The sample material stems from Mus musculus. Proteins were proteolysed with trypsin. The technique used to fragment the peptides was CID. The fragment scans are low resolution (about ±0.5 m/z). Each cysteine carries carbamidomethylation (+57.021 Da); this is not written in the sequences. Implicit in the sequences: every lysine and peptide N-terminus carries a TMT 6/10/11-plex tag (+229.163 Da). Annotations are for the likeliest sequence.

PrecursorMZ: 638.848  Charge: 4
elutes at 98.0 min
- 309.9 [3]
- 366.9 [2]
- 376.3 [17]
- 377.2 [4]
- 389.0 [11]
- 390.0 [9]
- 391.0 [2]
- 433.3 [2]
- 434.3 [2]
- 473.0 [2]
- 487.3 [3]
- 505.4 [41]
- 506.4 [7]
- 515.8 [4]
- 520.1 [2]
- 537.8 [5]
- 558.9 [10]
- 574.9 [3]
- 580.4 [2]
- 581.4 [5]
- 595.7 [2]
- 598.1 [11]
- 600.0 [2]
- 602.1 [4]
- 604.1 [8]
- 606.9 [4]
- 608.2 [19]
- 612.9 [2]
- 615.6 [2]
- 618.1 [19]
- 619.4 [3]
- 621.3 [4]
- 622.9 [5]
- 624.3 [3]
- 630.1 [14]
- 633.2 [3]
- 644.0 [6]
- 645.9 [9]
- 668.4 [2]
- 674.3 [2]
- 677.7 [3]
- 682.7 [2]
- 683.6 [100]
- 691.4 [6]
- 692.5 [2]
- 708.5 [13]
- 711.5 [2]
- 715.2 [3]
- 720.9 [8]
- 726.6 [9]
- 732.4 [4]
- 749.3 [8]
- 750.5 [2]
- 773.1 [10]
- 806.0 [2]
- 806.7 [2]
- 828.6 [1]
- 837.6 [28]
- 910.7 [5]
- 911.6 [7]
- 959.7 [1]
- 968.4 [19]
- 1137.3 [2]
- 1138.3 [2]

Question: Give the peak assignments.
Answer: 376.3 (y_1) | 377.2 (y_1 M+1) | 487.3 (y_2-H2O) | 505.4 (y_2) | 506.4 (y_2 M+1) | 608.2 (b_7²⁺) | 618.1 (y_3) | 708.5 (b_9²⁺ or y_14³⁺) | 732.4 (y_4) | 773.1 (b_10²⁺) | 837.6 (b_11²⁺) | 968.4 (b_13²⁺)

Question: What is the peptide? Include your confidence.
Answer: AEEIDAKAEEEFNIEK, secure, 99%

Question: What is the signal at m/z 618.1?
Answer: Peak at m/z 618.1, assigned y_3: the last 3 residues (IEK), charge 1+.

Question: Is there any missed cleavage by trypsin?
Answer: 1, located after K7.

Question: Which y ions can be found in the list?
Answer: y1, y2, y3 and y4.